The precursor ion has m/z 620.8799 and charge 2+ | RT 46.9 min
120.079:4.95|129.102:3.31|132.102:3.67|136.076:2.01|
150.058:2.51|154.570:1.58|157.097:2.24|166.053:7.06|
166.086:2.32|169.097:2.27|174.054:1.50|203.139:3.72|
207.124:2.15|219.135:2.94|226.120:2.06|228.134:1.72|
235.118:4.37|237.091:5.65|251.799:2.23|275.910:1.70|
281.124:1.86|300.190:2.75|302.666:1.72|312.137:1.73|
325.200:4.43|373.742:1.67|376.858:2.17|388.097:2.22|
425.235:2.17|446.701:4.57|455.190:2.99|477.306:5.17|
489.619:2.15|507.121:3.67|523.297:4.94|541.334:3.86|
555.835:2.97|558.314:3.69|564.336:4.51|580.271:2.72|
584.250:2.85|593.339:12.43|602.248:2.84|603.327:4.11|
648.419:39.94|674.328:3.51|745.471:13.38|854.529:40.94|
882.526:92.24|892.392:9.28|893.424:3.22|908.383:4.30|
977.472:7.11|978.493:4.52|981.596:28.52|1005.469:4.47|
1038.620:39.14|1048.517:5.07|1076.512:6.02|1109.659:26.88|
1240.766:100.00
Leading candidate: APRLPLPHVGAL, probability 99%
Molecular formula: C58H97N17O13
Calculated mass: 1239.7452 Da
Precursor mass error: +0.1 ppm
Share of listed intensity explained: 56%
Backbone bonds with an ion: 8 of 11
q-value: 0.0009
Protein: NF-kappa-B inhibitor epsilon (NFKBIE, O00221)
Position in protein: 233-244
Organism: Homo sapiens
Observed mass: 1239.745 Da
Peak labels:
int VG-CO	129.102
y1	132.102
int VG	157.097
b2	169.097
y2	203.139
int PH-CO	207.124
int VGA	228.134
int PH	235.118
b3	325.200
y6	593.339
b6	648.419
b7	745.471
a8	854.529
b8	882.526
b9	981.596
b10	1038.620
b11	1109.659

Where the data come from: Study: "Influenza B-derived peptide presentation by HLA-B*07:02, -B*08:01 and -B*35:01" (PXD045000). The sample analysed here came from Homo sapiens. The sample: strain: C1R.B*07:02; material: B-lymphoblastoid cells; genotype: transfected with HLA-B*07:02; treatment: uninfected; extract: HLA class I peptides immunopurified with W6/32 antibody; fraction: pool 5. No protease step here; the peptides were measured undigested. Instrument: Q Exactive.